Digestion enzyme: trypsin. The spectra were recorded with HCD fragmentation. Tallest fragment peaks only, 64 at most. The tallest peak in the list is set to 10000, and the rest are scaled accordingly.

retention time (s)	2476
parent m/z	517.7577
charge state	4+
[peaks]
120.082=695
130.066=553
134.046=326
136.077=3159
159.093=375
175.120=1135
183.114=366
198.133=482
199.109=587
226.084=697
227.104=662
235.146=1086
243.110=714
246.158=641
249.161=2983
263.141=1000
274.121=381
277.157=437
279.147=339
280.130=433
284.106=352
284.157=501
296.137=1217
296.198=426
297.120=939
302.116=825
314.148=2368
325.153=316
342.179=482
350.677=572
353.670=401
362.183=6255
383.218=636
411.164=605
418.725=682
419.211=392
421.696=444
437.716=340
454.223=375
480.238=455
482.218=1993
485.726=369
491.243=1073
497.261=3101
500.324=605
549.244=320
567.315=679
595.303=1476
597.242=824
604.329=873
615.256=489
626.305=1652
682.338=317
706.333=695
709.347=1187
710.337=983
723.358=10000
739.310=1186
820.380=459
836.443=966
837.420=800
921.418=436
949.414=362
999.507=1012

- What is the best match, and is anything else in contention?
  (ac)-DRDWINQVYLPENHAR (0.99)

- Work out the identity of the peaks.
  imm Y = 136.08, imm W = 159.09, y1+ = 175.12, int PE-CO = 199.11, int PE = 227.10, int VY-CO = 235.15, int NQ = 243.11, y2+ = 246.16, int YL-CO = 249.16, int VY = 263.14, int DW-CO = 274.12, int YL = 277.16, b2-H2O+ = 296.14, b2-NH3+ = 297.12, int DW = 302.12, b2+ = 314.15, int NQV = 342.18, y6-NH3++ = 353.67, y6++ = 362.18, y3+ = 383.22, b3-H2O+ = 411.16, y7++ = 418.73, b6++ = 421.70, y4-NH3+ = 480.24, b7++ = 485.73, y4+ = 497.26, int PENHA = 549.24, b4-H2O+ = 597.24, b4+ = 615.26, y5+ = 626.31, y6-NH3+ = 706.33, b5-H2O+ = 710.34, y6+ = 723.36, y7+ = 836.44, y8+ = 999.51